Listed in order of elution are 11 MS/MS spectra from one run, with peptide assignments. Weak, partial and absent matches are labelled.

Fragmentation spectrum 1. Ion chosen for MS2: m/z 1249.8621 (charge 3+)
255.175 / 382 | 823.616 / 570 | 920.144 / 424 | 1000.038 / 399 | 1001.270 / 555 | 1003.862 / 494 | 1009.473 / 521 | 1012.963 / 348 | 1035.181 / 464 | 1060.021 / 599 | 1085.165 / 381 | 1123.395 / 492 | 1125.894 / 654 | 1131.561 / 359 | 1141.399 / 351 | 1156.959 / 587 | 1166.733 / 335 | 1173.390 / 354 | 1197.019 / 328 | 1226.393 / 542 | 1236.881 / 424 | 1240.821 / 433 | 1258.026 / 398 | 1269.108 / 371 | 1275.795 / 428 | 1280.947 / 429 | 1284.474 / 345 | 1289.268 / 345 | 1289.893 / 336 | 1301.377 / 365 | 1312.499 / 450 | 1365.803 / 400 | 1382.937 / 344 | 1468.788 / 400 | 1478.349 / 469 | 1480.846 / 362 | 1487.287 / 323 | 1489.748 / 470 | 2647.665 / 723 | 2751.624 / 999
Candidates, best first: not identified
Precursor neutral mass: 3746.564 Da

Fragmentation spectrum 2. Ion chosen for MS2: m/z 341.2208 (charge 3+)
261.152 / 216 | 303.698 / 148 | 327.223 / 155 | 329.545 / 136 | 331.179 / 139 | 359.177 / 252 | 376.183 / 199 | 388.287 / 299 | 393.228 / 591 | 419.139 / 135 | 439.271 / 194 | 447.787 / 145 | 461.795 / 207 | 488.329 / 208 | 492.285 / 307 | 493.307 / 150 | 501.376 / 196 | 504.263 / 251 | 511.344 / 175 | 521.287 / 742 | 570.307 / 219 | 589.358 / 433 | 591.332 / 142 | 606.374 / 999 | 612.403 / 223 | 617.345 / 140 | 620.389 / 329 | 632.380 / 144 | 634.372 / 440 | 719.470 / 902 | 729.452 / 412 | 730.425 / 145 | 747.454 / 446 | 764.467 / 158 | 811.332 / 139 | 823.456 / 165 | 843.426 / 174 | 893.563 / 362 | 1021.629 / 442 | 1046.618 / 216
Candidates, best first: {"VRHQLLKK": "probable, 90%"}
Modified residues: none | Molecular formula: C46H84N16O10 | Precursor neutral mass: 1020.641 Da
Matched peaks: a5 = 606.374; b4 = 521.287; b3 = 393.228; b6 = 747.454; b5 = 634.372; b6-H2O = 729.452; HQLL internal = 492.285; y3 = 388.287; b4-NH3 = 504.263; y5-NH3 = 612.403; b4 2+ = 261.152; y7 2+ = 461.795; y4 = 501.376; b6-NH3 = 730.425; b5-NH3 = 617.345

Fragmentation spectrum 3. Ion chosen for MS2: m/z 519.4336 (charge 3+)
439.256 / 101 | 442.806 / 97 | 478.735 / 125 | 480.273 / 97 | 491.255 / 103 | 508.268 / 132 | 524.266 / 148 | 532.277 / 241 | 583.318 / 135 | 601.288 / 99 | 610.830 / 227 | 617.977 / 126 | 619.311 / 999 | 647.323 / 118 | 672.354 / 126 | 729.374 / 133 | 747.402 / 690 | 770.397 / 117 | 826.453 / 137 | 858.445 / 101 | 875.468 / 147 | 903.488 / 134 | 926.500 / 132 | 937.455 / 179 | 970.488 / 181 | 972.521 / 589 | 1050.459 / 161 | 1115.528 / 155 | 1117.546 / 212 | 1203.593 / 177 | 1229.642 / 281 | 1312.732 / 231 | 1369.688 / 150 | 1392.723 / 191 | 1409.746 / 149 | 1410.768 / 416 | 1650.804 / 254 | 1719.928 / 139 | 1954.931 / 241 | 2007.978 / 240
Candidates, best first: no peptide assigned
Precursor neutral mass: 1555.279 Da

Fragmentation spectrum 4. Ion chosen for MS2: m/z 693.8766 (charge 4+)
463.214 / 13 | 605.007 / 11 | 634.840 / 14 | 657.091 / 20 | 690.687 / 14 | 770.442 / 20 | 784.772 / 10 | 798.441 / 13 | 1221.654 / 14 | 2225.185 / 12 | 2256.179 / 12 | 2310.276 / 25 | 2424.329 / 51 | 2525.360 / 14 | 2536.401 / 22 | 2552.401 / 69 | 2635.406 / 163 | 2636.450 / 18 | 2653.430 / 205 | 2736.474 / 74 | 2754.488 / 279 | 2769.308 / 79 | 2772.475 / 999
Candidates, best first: {"AEKKLAEKEAKQKELSEKQLNQTT": "possible, 60%"}
Precursor neutral mass: 2771.477 Da
Matched peaks: precursor = 2772.475; b23 = 2653.430; b23-H2O = 2635.406; b22 = 2552.401; b21 = 2424.329; b20 = 2310.276; b7 = 770.442; b23-NH3 = 2636.450; y4 = 463.214

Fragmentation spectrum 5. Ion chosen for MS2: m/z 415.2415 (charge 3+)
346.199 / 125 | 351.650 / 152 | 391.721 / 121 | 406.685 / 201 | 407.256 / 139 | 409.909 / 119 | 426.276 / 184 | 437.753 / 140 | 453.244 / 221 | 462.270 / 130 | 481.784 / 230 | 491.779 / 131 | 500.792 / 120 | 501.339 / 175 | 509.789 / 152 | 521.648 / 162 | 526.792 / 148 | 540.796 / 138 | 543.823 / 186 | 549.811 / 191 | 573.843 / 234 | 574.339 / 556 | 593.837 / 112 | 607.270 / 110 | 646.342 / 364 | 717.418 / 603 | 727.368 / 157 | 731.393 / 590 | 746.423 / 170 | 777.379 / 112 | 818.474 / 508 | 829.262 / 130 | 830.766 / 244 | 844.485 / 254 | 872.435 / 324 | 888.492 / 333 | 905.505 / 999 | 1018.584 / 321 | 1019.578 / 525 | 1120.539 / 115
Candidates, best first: {"PKLSTTDRVVK": "probable, 90%"}
Modified residues: none | Molecular formula: C54H98N16O17 | Precursor neutral mass: 1242.703 Da
Matched peaks: y8 = 905.505; y6 = 717.418; y7 = 818.474; y8-NH3 = 888.492; y9 = 1018.584; y10 2+ = 573.843; y8 2+ = 453.244; b4 = 426.276; y4 = 501.339; y9 2+ = 509.789; b10-NH3 2+ = 540.796; y9-H2O 2+ = 500.792

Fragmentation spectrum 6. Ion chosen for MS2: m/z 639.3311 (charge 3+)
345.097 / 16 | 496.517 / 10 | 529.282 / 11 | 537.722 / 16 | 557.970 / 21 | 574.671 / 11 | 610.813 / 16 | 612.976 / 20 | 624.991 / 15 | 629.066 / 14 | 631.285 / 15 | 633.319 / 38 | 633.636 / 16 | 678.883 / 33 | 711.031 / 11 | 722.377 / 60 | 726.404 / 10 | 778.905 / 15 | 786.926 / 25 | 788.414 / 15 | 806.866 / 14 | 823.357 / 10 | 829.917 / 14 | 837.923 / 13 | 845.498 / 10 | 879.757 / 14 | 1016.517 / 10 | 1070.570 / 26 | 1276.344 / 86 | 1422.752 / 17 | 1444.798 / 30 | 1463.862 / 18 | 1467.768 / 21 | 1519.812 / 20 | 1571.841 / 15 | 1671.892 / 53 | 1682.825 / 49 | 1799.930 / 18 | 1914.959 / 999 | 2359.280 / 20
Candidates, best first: {"DEVESLIKRHEAFQKS": "probable, 90%"}
Modified residues: none | Molecular formula: C83H134N24O28 | Precursor neutral mass: 1914.971 Da
Matched peaks: y14 = 1671.892; b14 = 1682.825; precursor-H2O 3+ = 633.319; y11 2+ = 678.883; b9 = 1070.570; y13 2+ = 786.926; y14 3+ = 557.970

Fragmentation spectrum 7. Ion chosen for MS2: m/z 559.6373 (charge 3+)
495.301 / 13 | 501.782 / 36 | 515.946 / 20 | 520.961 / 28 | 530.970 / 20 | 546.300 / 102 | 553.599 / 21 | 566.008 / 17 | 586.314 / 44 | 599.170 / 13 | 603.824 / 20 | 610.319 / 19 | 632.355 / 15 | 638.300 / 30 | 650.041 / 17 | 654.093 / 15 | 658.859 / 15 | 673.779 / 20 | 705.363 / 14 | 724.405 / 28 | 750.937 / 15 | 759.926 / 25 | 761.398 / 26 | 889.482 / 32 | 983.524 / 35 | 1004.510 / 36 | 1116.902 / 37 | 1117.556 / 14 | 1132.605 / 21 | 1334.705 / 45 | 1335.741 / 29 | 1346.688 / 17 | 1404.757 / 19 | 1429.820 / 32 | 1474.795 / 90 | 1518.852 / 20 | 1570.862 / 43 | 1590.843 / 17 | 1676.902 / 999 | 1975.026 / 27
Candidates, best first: {"SAALKDIRAQYEKLA": "probable, 95%"}
Modified residues: none | Molecular formula: C74H125N21O23 | Precursor neutral mass: 1675.890 Da
Matched peaks: precursor = 1676.902; y9 2+ = 546.300; b13 = 1474.795; y11 = 1334.705; b6 = 586.314; b14-NH3 = 1570.862; y12-H2O = 1429.820; y12 2+ = 724.405; y13 2+ = 759.926; y13 = 1518.852; y10 2+ = 603.824; b12 = 1346.688; y13-H2O 2+ = 750.937; y11-H2O 2+ = 658.859

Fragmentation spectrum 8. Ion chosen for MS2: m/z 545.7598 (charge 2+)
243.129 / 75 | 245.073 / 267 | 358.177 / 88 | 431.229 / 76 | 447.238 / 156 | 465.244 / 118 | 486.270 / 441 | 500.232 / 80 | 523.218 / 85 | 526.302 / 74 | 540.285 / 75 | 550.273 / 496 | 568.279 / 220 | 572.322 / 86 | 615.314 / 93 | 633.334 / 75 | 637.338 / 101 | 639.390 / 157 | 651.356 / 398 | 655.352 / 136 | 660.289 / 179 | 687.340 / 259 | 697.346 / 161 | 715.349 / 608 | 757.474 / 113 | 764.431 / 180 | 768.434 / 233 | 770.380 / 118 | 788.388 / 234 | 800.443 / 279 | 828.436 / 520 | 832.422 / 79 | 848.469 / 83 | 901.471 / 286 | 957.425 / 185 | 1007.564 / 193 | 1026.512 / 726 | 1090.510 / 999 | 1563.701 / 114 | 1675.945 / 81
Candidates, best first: {"[Acetyl]-M[Oxidation]IKHFLED": "confident, 99%"}
Modified residues: acetylation on the N-terminus and oxidation on M1 | Molecular formula: C49H75N11O15S | Precursor neutral mass: 1089.505 Da
Matched peaks: precursor = 1090.510; b5 = 715.349; b6 = 828.436; b4-H2O = 550.273; b5-CH4SO = 651.356; y7 = 901.471; a6 = 800.443; y2-H2O = 245.073; y6 = 788.388; b4 = 568.279; b6-CH4SO = 764.431; y5 = 660.289; b5-H2O = 697.346; y6-H2O = 770.380; b5 2+ = 358.177; y4 = 523.218; b3 = 431.229; a4 = 540.285; IKHF internal = 526.302

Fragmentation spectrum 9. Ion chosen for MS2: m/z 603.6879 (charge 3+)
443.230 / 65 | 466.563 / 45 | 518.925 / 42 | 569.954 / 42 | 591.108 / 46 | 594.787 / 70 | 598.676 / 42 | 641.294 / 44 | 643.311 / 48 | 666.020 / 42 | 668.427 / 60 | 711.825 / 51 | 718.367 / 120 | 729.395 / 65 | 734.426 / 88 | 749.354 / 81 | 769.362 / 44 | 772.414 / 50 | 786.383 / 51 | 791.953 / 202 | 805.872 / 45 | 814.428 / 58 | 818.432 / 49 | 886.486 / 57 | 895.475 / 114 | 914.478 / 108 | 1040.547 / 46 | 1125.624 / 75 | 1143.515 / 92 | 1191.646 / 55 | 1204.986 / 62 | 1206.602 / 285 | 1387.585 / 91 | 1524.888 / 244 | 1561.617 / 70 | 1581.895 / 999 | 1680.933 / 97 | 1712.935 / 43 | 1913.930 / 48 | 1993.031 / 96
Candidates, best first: {"AGVGGAGRPFGLTPPTILK": "possible, 60%"}
Precursor neutral mass: 1808.042 Da
Matched peaks: y16 = 1581.895; y15 = 1524.888; y17 = 1680.933; y14 2+ = 734.426; y6 = 668.427; b12 = 1040.547

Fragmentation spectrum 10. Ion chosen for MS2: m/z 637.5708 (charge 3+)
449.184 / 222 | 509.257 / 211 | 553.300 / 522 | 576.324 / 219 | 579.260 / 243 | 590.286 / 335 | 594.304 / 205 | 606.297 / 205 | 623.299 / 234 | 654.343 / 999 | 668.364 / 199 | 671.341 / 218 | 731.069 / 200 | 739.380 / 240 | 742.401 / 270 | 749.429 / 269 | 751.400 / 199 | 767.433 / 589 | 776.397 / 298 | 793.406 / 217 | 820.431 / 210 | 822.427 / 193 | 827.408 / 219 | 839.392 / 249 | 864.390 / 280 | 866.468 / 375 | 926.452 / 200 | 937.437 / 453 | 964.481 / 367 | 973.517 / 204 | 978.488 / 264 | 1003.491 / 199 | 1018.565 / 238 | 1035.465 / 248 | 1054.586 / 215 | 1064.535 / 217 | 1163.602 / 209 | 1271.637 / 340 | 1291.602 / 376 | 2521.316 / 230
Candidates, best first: no peptide assigned
Precursor neutral mass: 1909.691 Da

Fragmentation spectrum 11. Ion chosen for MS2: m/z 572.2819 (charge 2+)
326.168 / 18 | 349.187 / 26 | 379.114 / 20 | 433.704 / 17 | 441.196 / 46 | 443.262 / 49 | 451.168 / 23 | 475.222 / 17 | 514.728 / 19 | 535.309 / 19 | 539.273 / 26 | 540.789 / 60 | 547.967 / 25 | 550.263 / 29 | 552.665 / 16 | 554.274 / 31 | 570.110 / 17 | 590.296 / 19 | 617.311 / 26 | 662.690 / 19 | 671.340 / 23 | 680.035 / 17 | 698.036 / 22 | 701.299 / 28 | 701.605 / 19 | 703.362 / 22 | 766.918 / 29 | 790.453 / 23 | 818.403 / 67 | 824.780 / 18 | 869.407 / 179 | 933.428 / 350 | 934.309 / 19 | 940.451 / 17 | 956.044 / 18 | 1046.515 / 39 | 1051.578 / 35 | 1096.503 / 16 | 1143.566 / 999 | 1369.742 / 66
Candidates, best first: {"PIDDLM[Oxidation]PAQK": "confident, 99%"}
Modified residues: oxidation on M6 | Molecular formula: C49H82N12O17S | Precursor neutral mass: 1142.549 Da
Matched peaks: precursor = 1143.566; y8 = 933.428; b8 = 869.407; y7 = 818.403; y4 = 443.262; b4 = 441.196; y9 = 1046.515; b5 = 554.274; b6 = 701.299; y6 = 703.362; y5 = 590.296; b3 = 326.168

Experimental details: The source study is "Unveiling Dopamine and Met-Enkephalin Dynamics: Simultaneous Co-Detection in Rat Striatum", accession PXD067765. The origin of the sample is Rattus norvegicus. Sample details: material: striatal slice releasate; extract: C18 microbead capture. Was there a digestion step? No, the peptides were measured without protease treatment. Data acquired on timsTOF Pro 2.